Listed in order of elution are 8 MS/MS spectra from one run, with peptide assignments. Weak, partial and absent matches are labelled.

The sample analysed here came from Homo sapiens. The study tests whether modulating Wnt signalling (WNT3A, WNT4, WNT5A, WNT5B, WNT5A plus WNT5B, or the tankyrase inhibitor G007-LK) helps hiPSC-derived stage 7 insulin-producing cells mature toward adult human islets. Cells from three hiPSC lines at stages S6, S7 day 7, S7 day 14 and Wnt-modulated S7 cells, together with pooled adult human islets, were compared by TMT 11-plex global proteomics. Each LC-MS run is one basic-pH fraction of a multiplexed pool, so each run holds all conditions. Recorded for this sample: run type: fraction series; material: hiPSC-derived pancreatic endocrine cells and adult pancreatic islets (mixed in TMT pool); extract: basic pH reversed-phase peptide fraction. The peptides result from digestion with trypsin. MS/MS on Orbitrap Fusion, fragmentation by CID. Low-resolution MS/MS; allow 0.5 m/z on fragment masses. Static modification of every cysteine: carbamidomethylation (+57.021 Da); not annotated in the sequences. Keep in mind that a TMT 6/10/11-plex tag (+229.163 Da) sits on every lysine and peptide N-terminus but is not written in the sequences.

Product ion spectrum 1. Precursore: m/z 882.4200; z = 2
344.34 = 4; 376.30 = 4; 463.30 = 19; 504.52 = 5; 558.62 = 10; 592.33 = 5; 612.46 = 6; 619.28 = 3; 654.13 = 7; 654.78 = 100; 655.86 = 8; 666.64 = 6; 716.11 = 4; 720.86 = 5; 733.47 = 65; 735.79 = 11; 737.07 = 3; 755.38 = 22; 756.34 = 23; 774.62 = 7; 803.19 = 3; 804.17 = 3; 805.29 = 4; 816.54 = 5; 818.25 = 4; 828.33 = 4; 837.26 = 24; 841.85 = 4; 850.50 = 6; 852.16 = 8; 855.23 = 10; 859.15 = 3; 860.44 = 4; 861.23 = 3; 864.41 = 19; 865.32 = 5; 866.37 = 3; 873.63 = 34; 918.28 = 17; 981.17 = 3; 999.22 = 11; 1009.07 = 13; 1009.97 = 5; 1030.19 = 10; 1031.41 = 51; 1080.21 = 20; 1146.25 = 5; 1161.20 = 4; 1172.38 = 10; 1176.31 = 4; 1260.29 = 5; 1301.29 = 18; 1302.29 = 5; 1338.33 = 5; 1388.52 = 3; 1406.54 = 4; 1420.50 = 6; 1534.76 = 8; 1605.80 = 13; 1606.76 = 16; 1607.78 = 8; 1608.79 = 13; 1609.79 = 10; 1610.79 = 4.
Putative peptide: NCNDFQ[+0.9840]YESK, probability 90%
Modifications: deamidation on Q6
Elemental formula: C70[13C]8H116N16[15N]2O26S
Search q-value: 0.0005
Measured neutral mass: 1762.825 Da
Peak annotations:
344.34 = 4 "unassigned"; 376.30 = 4 "y(1)"; 463.30 = 19 "y(2)"; 504.52 = 5 "unassigned"; 558.62 = 10 "unassigned"; 592.33 = 5 "y(3)"; 612.46 = 6 "unassigned"; 619.28 = 3 "unassigned"; 654.13 = 7 "unassigned"; 654.78 = 100 "unassigned"; 655.86 = 8 "unassigned"; 666.64 = 6 "unassigned"; 716.11 = 4 "b(4)-NH3"; 720.86 = 5 "unassigned"; 733.47 = 65 "b(4)"; 735.79 = 11 "unassigned"; 737.07 = 3 "unassigned"; 755.38 = 22 "y(4)"; 756.34 = 23 "unassigned"; 774.62 = 7 "unassigned"; 803.19 = 3 "unassigned"; 804.17 = 3 "unassigned"; 805.29 = 4 "unassigned"; 816.54 = 5 "unassigned"; 818.25 = 4 "unassigned"; 828.33 = 4 "unassigned"; 837.26 = 24 "unassigned"; 841.85 = 4 "unassigned"; 850.50 = 6 "unassigned"; 852.16 = 8 "unassigned"; 855.23 = 10 "unassigned"; 859.15 = 3 "unassigned"; 860.44 = 4 "unassigned"; 861.23 = 3 "unassigned"; 864.41 = 19 "unassigned"; 865.32 = 5 "unassigned"; 866.37 = 3 "unassigned"; 873.63 = 34 "p-H2O++"; 918.28 = 17 "unassigned"; 981.17 = 3 "unassigned"; 999.22 = 11 "unassigned"; 1009.07 = 13 "unassigned"; 1009.97 = 5 "unassigned"; 1030.19 = 10 "unassigned"; 1031.41 = 51 "y(6)"; 1080.21 = 20 "unassigned"; 1146.25 = 5 "unassigned"; 1161.20 = 4 "unassigned"; 1172.38 = 10 "b(7)"; 1176.31 = 4 "unassigned"; 1260.29 = 5 "unassigned"; 1301.29 = 18 "b(8)"; 1302.29 = 5 "b(8) M+1"; 1338.33 = 5 "unassigned"; 1388.52 = 3 "b(9)"; 1406.54 = 4 "unassigned"; 1420.50 = 6 "y(9)"; 1534.76 = 8 "unassigned"; 1605.80 = 13 "unassigned"; 1606.76 = 16 "unassigned"; 1607.78 = 8 "unassigned"; 1608.79 = 13 "unassigned"; 1609.79 = 10 "unassigned"; 1610.79 = 4 "unassigned".

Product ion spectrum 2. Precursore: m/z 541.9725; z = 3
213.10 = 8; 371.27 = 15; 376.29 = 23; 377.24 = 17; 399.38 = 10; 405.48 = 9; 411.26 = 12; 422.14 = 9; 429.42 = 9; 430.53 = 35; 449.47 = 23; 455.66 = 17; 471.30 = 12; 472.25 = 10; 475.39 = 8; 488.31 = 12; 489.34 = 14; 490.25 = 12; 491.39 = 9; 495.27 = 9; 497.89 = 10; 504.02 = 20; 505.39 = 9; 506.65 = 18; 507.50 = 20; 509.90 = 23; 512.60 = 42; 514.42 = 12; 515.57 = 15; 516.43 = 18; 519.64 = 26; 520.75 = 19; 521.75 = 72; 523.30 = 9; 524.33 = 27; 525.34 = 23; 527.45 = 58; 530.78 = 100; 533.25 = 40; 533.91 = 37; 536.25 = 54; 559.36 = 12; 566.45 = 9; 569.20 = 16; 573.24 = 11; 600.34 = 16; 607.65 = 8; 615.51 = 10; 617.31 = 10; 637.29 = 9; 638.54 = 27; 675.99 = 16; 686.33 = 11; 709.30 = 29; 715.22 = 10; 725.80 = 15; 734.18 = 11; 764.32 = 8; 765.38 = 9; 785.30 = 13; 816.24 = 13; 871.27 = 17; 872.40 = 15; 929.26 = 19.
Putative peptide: ELQN[+0.9840]TVANLHVR, probability 98%
Modifications: deamidation on N4
Elemental formula: C67[13C]4H119N20[15N]O22
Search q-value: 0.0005
Measured neutral mass: 1622.896 Da
Peak annotations:
213.10 = 8 "unassigned"; 371.27 = 15 "unassigned"; 376.29 = 23 "unassigned"; 377.24 = 17 "unassigned"; 399.38 = 10 "unassigned"; 405.48 = 9 "unassigned"; 411.26 = 12 "y(3)"; 422.14 = 9 "unassigned"; 429.42 = 9 "unassigned"; 430.53 = 35 "unassigned"; 449.47 = 23 "unassigned"; 455.66 = 17 "unassigned"; 471.30 = 12 "unassigned"; 472.25 = 10 "unassigned"; 475.39 = 8 "unassigned"; 488.31 = 12 "unassigned"; 489.34 = 14 "unassigned"; 490.25 = 12 "unassigned"; 491.39 = 9 "unassigned"; 495.27 = 9 "unassigned"; 497.89 = 10 "unassigned"; 504.02 = 20 "unassigned"; 505.39 = 9 "unassigned"; 506.65 = 18 "unassigned"; 507.50 = 20 "unassigned"; 509.90 = 23 "unassigned"; 512.60 = 42 "y(9)++"; 514.42 = 12 "unassigned"; 515.57 = 15 "unassigned"; 516.43 = 18 "unassigned"; 519.64 = 26 "unassigned"; 520.75 = 19 "unassigned"; 521.75 = 72 "unassigned"; 523.30 = 9 "unassigned"; 524.33 = 27 "y(4)"; 525.34 = 23 "unassigned"; 527.45 = 58 "unassigned"; 530.78 = 100 "unassigned"; 533.25 = 40 "unassigned"; 533.91 = 37 "unassigned"; 536.25 = 54 "p-H2O+++"; 559.36 = 12 "unassigned"; 566.45 = 9 "unassigned"; 569.20 = 16 "unassigned"; 573.24 = 11 "unassigned"; 600.34 = 16 "b(3)"; 607.65 = 8 "b(9)++"; 615.51 = 10 "unassigned"; 617.31 = 10 "unassigned"; 637.29 = 9 "unassigned"; 638.54 = 27 "y(5)"; 675.99 = 16 "b(10)++"; 686.33 = 11 "unassigned"; 709.30 = 29 "y(6)"; 715.22 = 10 "unassigned"; 725.80 = 15 "unassigned"; 734.18 = 11 "unassigned"; 764.32 = 8 "unassigned"; 765.38 = 9 "unassigned"; 785.30 = 13 "unassigned"; 816.24 = 13 "unassigned"; 871.27 = 17 "unassigned"; 872.40 = 15 "unassigned"; 929.26 = 19 "unassigned".

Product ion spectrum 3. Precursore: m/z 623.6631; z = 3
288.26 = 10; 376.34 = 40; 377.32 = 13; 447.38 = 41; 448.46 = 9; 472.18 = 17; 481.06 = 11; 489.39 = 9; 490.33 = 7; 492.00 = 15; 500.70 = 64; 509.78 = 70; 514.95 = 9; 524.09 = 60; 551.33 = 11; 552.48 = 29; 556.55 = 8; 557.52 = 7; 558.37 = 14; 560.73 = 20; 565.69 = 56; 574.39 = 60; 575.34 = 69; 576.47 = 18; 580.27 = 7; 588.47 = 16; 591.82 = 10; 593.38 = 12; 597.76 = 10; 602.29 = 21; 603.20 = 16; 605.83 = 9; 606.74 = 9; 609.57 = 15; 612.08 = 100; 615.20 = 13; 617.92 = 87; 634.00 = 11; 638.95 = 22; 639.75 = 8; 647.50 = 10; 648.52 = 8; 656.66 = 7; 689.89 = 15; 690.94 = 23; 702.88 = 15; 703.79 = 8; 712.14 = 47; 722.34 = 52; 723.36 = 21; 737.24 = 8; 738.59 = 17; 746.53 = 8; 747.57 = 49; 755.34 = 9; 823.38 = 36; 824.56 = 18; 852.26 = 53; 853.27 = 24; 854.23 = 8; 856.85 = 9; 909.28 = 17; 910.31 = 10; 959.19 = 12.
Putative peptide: LYCAN[+0.9840]GHTFQAK, probability 95%
Modifications: deamidation on N5
Elemental formula: C78[13C]8H131N19[15N]2O23S
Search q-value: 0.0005
Measured neutral mass: 1867.967 Da
Peak annotations:
288.26 = 10 "y(3)++"; 376.34 = 40 "y(1)"; 377.32 = 13 "y(1) M+1"; 447.38 = 41 "y(2)"; 448.46 = 9 "y(2) M+1"; 472.18 = 17 "unassigned"; 481.06 = 11 "y(6)++"; 489.39 = 9 "unassigned"; 490.33 = 7 "unassigned"; 492.00 = 15 "unassigned"; 500.70 = 64 "unassigned"; 509.78 = 70 "y(7)++ or y(11)+++"; 514.95 = 9 "unassigned"; 524.09 = 60 "b(7)++"; 551.33 = 11 "unassigned"; 552.48 = 29 "unassigned"; 556.55 = 8 "unassigned"; 557.52 = 7 "unassigned"; 558.37 = 14 "unassigned"; 560.73 = 20 "unassigned"; 565.69 = 56 "unassigned"; 574.39 = 60 "b(8)++"; 575.34 = 69 "y(3)"; 576.47 = 18 "y(3) M+1"; 580.27 = 7 "unassigned"; 588.47 = 16 "unassigned"; 591.82 = 10 "unassigned"; 593.38 = 12 "unassigned"; 597.76 = 10 "unassigned"; 602.29 = 21 "y(9)++"; 603.20 = 16 "unassigned"; 605.83 = 9 "unassigned"; 606.74 = 9 "unassigned"; 609.57 = 15 "unassigned"; 612.08 = 100 "unassigned"; 615.20 = 13 "unassigned"; 617.92 = 87 "p-H2O+++"; 634.00 = 11 "unassigned"; 638.95 = 22 "unassigned"; 639.75 = 8 "unassigned"; 647.50 = 10 "unassigned"; 648.52 = 8 "unassigned"; 656.66 = 7 "unassigned"; 689.89 = 15 "unassigned"; 690.94 = 23 "unassigned"; 702.88 = 15 "unassigned"; 703.79 = 8 "unassigned"; 712.14 = 47 "b(10)++"; 722.34 = 52 "y(4)"; 723.36 = 21 "y(4) M+1"; 737.24 = 8 "b(4)"; 738.59 = 17 "unassigned"; 746.53 = 8 "unassigned"; 747.57 = 49 "b(11)++"; 755.34 = 9 "unassigned"; 823.38 = 36 "y(5)"; 824.56 = 18 "y(5) M+1"; 852.26 = 53 "b(5)"; 853.27 = 24 "b(5) M+1"; 854.23 = 8 "unassigned"; 856.85 = 9 "unassigned"; 909.28 = 17 "b(6)"; 910.31 = 10 "b(6) M+1"; 959.19 = 12 "unassigned".

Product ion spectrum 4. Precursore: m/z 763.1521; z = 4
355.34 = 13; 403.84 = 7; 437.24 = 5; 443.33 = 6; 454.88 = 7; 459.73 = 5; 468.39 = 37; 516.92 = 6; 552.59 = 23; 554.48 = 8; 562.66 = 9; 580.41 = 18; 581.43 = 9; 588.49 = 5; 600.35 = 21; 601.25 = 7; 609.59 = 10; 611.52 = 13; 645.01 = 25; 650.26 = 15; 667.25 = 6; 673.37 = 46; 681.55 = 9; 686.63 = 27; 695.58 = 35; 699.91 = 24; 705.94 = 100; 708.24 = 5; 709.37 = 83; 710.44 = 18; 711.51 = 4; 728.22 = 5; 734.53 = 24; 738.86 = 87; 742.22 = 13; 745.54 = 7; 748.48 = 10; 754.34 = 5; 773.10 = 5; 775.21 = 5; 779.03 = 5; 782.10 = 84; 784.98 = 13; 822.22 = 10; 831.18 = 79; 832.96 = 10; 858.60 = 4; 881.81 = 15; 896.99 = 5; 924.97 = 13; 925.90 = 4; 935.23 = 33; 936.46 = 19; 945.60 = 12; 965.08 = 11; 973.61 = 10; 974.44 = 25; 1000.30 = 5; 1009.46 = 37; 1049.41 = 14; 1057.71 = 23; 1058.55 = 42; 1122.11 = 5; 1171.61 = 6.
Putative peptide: VNHEPEPAGGATPGATLPKS[+79.9663]PSQLR, probability 90%
Modifications: phosphorylation on S20
Elemental formula: C124[13C]8H216N35[15N]2O43P
Measured neutral mass: 3048.579 Da
Peak annotations:
355.34 = 13 "b(4)++"; 403.84 = 7 "b(5)++"; 437.24 = 5 "unassigned"; 443.33 = 6 "b(2)"; 454.88 = 7 "unassigned"; 459.73 = 5 "unassigned"; 468.39 = 37 "b(6)++"; 516.92 = 6 "b(7)++"; 552.59 = 23 "b(8)++"; 554.48 = 8 "y(13)+++"; 562.66 = 9 "unassigned"; 580.41 = 18 "b(3)"; 581.43 = 9 "b(3) M+1"; 588.49 = 5 "unassigned"; 600.35 = 21 "y(5)"; 601.25 = 7 "y(5) M+1"; 609.59 = 10 "b(10)++"; 611.52 = 13 "y(8)++"; 645.01 = 25 "b(11)++"; 650.26 = 15 "unassigned"; 667.25 = 6 "unassigned"; 673.37 = 46 "y(18)+++ or y(19)-H3PO4+++"; 681.55 = 9 "unassigned"; 686.63 = 27 "b(12)-H2O++"; 695.58 = 35 "b(12)++"; 699.91 = 24 "unassigned"; 705.94 = 100 "y(19)+++"; 708.24 = 5 "unassigned"; 709.37 = 83 "b(4)"; 710.44 = 18 "b(4) M+1"; 711.51 = 4 "unassigned"; 728.22 = 5 "unassigned"; 734.53 = 24 "unassigned"; 738.86 = 87 "p-H3PO4++++"; 742.22 = 13 "unassigned"; 745.54 = 7 "unassigned"; 748.48 = 10 "unassigned"; 754.34 = 5 "unassigned"; 773.10 = 5 "unassigned"; 775.21 = 5 "unassigned"; 779.03 = 5 "unassigned"; 782.10 = 84 "y(13)-H3PO4++ or y(12)++"; 784.98 = 13 "unassigned"; 822.22 = 10 "unassigned"; 831.18 = 79 "y(13)++"; 832.96 = 10 "unassigned"; 858.60 = 4 "b(16)++"; 881.81 = 15 "y(14)++"; 896.99 = 5 "unassigned"; 924.97 = 13 "y(17)-H3PO4++"; 925.90 = 4 "unassigned"; 935.23 = 33 "b(6)"; 936.46 = 19 "unassigned"; 945.60 = 12 "y(16)++"; 965.08 = 11 "y(17)-H2O++"; 973.61 = 10 "unassigned"; 974.44 = 25 "y(17)++"; 1000.30 = 5 "unassigned"; 1009.46 = 37 "y(18)++"; 1049.41 = 14 "unassigned"; 1057.71 = 23 "unassigned"; 1058.55 = 42 "y(19)++"; 1122.11 = 5 "y(21)-H3PO4++"; 1171.61 = 6 "unassigned".

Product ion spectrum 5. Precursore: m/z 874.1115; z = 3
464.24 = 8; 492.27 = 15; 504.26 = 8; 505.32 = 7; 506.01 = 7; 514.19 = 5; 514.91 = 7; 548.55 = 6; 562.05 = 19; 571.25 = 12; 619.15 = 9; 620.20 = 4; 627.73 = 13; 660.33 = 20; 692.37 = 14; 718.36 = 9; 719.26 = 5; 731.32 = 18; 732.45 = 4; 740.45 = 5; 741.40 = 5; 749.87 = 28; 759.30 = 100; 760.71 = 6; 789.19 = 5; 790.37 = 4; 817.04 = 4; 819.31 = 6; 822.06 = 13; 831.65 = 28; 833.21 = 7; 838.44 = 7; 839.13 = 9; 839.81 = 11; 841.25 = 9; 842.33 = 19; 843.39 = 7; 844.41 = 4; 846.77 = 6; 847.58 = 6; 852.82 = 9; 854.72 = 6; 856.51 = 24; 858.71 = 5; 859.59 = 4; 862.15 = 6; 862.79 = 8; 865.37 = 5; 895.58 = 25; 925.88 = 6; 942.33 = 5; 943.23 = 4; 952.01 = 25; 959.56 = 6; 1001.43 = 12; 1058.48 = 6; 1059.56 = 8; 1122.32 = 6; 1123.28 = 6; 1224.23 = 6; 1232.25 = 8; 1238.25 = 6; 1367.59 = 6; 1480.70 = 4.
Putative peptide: TATQ[+0.9840]TGHTLLEDYQIVDNSQR, probability 65%
Measured neutral mass: 2619.313 Da
Peak annotations:
464.24 = 8 "b(7)++"; 492.27 = 15 "unassigned"; 504.26 = 8 "y(4)"; 505.32 = 7 "unassigned"; 506.01 = 7 "unassigned"; 514.19 = 5 "unassigned"; 514.91 = 7 "b(8)++"; 548.55 = 6 "unassigned"; 562.05 = 19 "y(9)++"; 571.25 = 12 "b(9)++"; 619.15 = 9 "unassigned"; 620.20 = 4 "unassigned"; 627.73 = 13 "b(10)++"; 660.33 = 20 "unassigned"; 692.37 = 14 "b(11)++"; 718.36 = 9 "y(6)"; 719.26 = 5 "y(6) M+1"; 731.32 = 18 "y(12)-H2O++"; 732.45 = 4 "unassigned"; 740.45 = 5 "unassigned"; 741.40 = 5 "unassigned"; 749.87 = 28 "b(12)++"; 759.30 = 100 "unassigned"; 760.71 = 6 "unassigned"; 789.19 = 5 "unassigned"; 790.37 = 4 "unassigned"; 817.04 = 4 "unassigned"; 819.31 = 6 "unassigned"; 822.06 = 13 "unassigned"; 831.65 = 28 "b(13)++ or y(7)"; 833.21 = 7 "unassigned"; 838.44 = 7 "unassigned"; 839.13 = 9 "unassigned"; 839.81 = 11 "unassigned"; 841.25 = 9 "unassigned"; 842.33 = 19 "unassigned"; 843.39 = 7 "unassigned"; 844.41 = 4 "unassigned"; 846.77 = 6 "unassigned"; 847.58 = 6 "unassigned"; 852.82 = 9 "unassigned"; 854.72 = 6 "unassigned"; 856.51 = 24 "unassigned"; 858.71 = 5 "unassigned"; 859.59 = 4 "unassigned"; 862.15 = 6 "unassigned"; 862.79 = 8 "unassigned"; 865.37 = 5 "unassigned"; 895.58 = 25 "b(14)++"; 925.88 = 6 "unassigned"; 942.33 = 5 "unassigned"; 943.23 = 4 "unassigned"; 952.01 = 25 "b(15)++"; 959.56 = 6 "y(8)"; 1001.43 = 12 "b(16)++"; 1058.48 = 6 "unassigned"; 1059.56 = 8 "unassigned"; 1122.32 = 6 "unassigned"; 1123.28 = 6 "unassigned"; 1224.23 = 6 "unassigned"; 1232.25 = 8 "unassigned"; 1238.25 = 6 "unassigned"; 1367.59 = 6 "unassigned"; 1480.70 = 4 "unassigned".

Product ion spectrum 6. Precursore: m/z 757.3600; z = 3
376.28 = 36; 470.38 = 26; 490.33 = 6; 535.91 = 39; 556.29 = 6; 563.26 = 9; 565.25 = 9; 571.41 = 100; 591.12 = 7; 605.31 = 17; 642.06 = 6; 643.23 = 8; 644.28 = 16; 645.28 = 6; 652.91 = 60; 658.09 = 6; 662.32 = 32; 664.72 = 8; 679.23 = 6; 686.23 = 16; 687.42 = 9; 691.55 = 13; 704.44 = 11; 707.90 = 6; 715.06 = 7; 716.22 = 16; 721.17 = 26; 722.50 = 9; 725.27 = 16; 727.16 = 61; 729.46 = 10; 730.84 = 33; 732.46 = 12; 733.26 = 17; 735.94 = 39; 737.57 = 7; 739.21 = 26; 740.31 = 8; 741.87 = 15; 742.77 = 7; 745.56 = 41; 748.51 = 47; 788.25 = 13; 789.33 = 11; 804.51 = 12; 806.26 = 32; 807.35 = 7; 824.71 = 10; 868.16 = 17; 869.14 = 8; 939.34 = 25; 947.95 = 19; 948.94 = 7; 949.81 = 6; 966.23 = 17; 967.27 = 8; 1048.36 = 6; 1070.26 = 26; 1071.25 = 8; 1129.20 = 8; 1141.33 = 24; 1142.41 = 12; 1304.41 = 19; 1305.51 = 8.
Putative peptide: SGMYTVAMAYCGSGN[+0.9840]NK, probability 70%; or SGMYTVAMAYCGSGNN[+0.9840]K, probability 30%
The site of the modification is ambiguous.
Measured neutral mass: 2269.058 Da
Peak annotations (top candidate):
376.28 = 36 "y(1)"; 470.38 = 26 "unassigned"; 490.33 = 6 "y(2)"; 535.91 = 39 "b(8)++"; 556.29 = 6 "y(8)-H2O++"; 563.26 = 9 "unassigned"; 565.25 = 9 "y(8)++"; 571.41 = 100 "b(9)++"; 591.12 = 7 "unassigned"; 605.31 = 17 "y(3)"; 642.06 = 6 "unassigned"; 643.23 = 8 "unassigned"; 644.28 = 16 "unassigned"; 645.28 = 6 "unassigned"; 652.91 = 60 "b(10)++"; 658.09 = 6 "unassigned"; 662.32 = 32 "y(4)"; 664.72 = 8 "unassigned"; 679.23 = 6 "unassigned"; 686.23 = 16 "unassigned"; 687.42 = 9 "unassigned"; 691.55 = 13 "unassigned"; 704.44 = 11 "unassigned"; 707.90 = 6 "unassigned"; 715.06 = 7 "unassigned"; 716.22 = 16 "unassigned"; 721.17 = 26 "unassigned"; 722.50 = 9 "unassigned"; 725.27 = 16 "unassigned"; 727.16 = 61 "unassigned"; 729.46 = 10 "unassigned"; 730.84 = 33 "unassigned"; 732.46 = 12 "unassigned"; 733.26 = 17 "b(11)++"; 735.94 = 39 "unassigned"; 737.57 = 7 "unassigned"; 739.21 = 26 "unassigned"; 740.31 = 8 "unassigned"; 741.87 = 15 "unassigned"; 742.77 = 7 "unassigned"; 745.56 = 41 "unassigned"; 748.51 = 47 "unassigned"; 788.25 = 13 "y(6)-H2O"; 789.33 = 11 "unassigned"; 804.51 = 12 "unassigned"; 806.26 = 32 "y(6)"; 807.35 = 7 "y(6) M+1"; 824.71 = 10 "unassigned"; 868.16 = 17 "b(6)"; 869.14 = 8 "b(6) M+1"; 939.34 = 25 "b(7)"; 947.95 = 19 "b(16)++"; 948.94 = 7 "unassigned"; 949.81 = 6 "unassigned"; 966.23 = 17 "y(7)"; 967.27 = 8 "y(7) M+1"; 1048.36 = 6 "unassigned"; 1070.26 = 26 "b(8)"; 1071.25 = 8 "b(8) M+1"; 1129.20 = 8 "y(8)"; 1141.33 = 24 "b(9)"; 1142.41 = 12 "b(9) M+1"; 1304.41 = 19 "b(10)"; 1305.51 = 8 "b(10) M+1".

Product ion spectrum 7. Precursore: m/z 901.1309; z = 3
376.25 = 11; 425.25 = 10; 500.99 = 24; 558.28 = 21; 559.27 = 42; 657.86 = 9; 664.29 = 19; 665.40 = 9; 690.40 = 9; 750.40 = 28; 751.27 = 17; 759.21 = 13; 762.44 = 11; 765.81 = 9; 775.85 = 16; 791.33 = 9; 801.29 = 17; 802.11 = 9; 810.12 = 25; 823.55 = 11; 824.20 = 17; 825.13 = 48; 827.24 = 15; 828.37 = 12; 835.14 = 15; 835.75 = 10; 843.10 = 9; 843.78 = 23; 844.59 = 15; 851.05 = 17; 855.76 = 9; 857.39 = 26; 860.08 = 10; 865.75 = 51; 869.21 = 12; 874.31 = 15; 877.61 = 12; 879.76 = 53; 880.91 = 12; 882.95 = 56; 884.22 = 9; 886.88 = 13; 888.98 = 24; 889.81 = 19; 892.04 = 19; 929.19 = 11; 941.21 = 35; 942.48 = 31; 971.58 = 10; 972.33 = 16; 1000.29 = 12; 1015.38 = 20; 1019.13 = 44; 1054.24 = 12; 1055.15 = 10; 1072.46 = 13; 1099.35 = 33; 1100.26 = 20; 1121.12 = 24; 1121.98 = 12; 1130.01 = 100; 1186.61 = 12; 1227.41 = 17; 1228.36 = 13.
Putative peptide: SDQLQQAVQSQGFINYCQK at M+1, probability 75%; or SDQLQQAVQSQGFIN[+0.9840]YCQK, probability 5%; or SDQLQQAVQSQ[+0.9840]GFINYCQK, probability 5%
Measured neutral mass: 2700.371 Da (M+1 peak)
Peak annotations (top candidate):
376.25 = 11 "y(1)"; 425.25 = 10 "unassigned"; 500.99 = 24 "unassigned"; 558.28 = 21 "unassigned"; 559.27 = 42 "unassigned"; 657.86 = 9 "b(10)++"; 664.29 = 19 "y(3)"; 665.40 = 9 "y(3) M+1"; 690.40 = 9 "unassigned"; 750.40 = 28 "b(12)++"; 751.27 = 17 "unassigned"; 759.21 = 13 "unassigned"; 762.44 = 11 "unassigned"; 765.81 = 9 "unassigned"; 775.85 = 16 "unassigned"; 791.33 = 9 "unassigned"; 801.29 = 17 "b(5) or y(11)++"; 802.11 = 9 "unassigned"; 810.12 = 25 "unassigned"; 823.55 = 11 "unassigned"; 824.20 = 17 "unassigned"; 825.13 = 48 "unassigned"; 827.24 = 15 "y(4)"; 828.37 = 12 "unassigned"; 835.14 = 15 "unassigned"; 835.75 = 10 "unassigned"; 843.10 = 9 "unassigned"; 843.78 = 23 "unassigned"; 844.59 = 15 "unassigned"; 851.05 = 17 "y(12)++"; 855.76 = 9 "unassigned"; 857.39 = 26 "unassigned"; 860.08 = 10 "unassigned"; 865.75 = 51 "unassigned"; 869.21 = 12 "unassigned"; 874.31 = 15 "unassigned"; 877.61 = 12 "unassigned"; 879.76 = 53 "unassigned"; 880.91 = 12 "unassigned"; 882.95 = 56 "unassigned"; 884.22 = 9 "unassigned"; 886.88 = 13 "unassigned"; 888.98 = 24 "unassigned"; 889.81 = 19 "unassigned"; 892.04 = 19 "unassigned"; 929.19 = 11 "b(6)"; 941.21 = 35 "y(5)"; 942.48 = 31 "unassigned"; 971.58 = 10 "unassigned"; 972.33 = 16 "unassigned"; 1000.29 = 12 "b(7)"; 1015.38 = 20 "unassigned"; 1019.13 = 44 "b(16)++"; 1054.24 = 12 "y(6)"; 1055.15 = 10 "y(6) M+1"; 1072.46 = 13 "unassigned"; 1099.35 = 33 "b(8) or b(17)++"; 1100.26 = 20 "unassigned"; 1121.12 = 24 "unassigned"; 1121.98 = 12 "unassigned"; 1130.01 = 100 "unassigned"; 1186.61 = 12 "unassigned"; 1227.41 = 17 "b(9)"; 1228.36 = 13 "b(9) M+1".

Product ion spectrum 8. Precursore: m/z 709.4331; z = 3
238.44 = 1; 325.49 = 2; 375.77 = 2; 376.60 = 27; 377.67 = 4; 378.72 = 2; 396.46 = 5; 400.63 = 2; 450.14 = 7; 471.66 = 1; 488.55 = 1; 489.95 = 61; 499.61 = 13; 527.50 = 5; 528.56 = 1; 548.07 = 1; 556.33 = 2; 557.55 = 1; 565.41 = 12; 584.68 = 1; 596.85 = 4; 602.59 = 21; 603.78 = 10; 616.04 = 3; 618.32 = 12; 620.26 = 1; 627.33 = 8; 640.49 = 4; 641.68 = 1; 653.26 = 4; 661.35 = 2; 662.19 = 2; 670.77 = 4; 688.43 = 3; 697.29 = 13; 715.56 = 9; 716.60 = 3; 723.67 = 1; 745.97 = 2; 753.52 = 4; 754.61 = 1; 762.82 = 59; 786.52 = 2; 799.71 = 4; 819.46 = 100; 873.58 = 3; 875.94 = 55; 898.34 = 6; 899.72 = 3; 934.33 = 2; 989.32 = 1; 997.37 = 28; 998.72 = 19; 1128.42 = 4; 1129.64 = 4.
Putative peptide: QAQ[+0.9840]IEVVPSASALIIK, probability 20%; or Q[+0.9840]AQIEVVPSASALIIK, probability 10%
The site of the modification is ambiguous.
Measured neutral mass: 2125.277 Da
Peak annotations (top candidate):
238.44 = 1 "unassigned"; 325.49 = 2 "unassigned"; 375.77 = 2 "unassigned"; 376.60 = 27 "y(1)"; 377.67 = 4 "y(1) M+1"; 378.72 = 2 "unassigned"; 396.46 = 5 "unassigned"; 400.63 = 2 "unassigned"; 450.14 = 7 "unassigned"; 471.66 = 1 "unassigned"; 488.55 = 1 "unassigned"; 489.95 = 61 "unassigned"; 499.61 = 13 "unassigned"; 527.50 = 5 "unassigned"; 528.56 = 1 "unassigned"; 548.07 = 1 "unassigned"; 556.33 = 2 "unassigned"; 557.55 = 1 "unassigned"; 565.41 = 12 "unassigned"; 584.68 = 1 "unassigned"; 596.85 = 4 "unassigned"; 602.59 = 21 "y(3)"; 603.78 = 10 "y(3) M+1"; 616.04 = 3 "unassigned"; 618.32 = 12 "b(10)-H2O++"; 620.26 = 1 "unassigned"; 627.33 = 8 "unassigned"; 640.49 = 4 "unassigned"; 641.68 = 1 "unassigned"; 653.26 = 4 "unassigned"; 661.35 = 2 "unassigned"; 662.19 = 2 "b(11)-H2O++"; 670.77 = 4 "unassigned"; 688.43 = 3 "unassigned"; 697.29 = 13 "unassigned"; 715.56 = 9 "y(4)"; 716.60 = 3 "y(4) M+1"; 723.67 = 1 "unassigned"; 745.97 = 2 "unassigned"; 753.52 = 4 "unassigned"; 754.61 = 1 "unassigned"; 762.82 = 59 "b(13)++"; 786.52 = 2 "unassigned"; 799.71 = 4 "unassigned"; 819.46 = 100 "b(14)++"; 873.58 = 3 "y(6)"; 875.94 = 55 "b(15)++"; 898.34 = 6 "unassigned"; 899.72 = 3 "b(6)"; 934.33 = 2 "unassigned"; 989.32 = 1 "unassigned"; 997.37 = 28 "unassigned"; 998.72 = 19 "b(7)"; 1128.42 = 4 "unassigned"; 1129.64 = 4 "unassigned".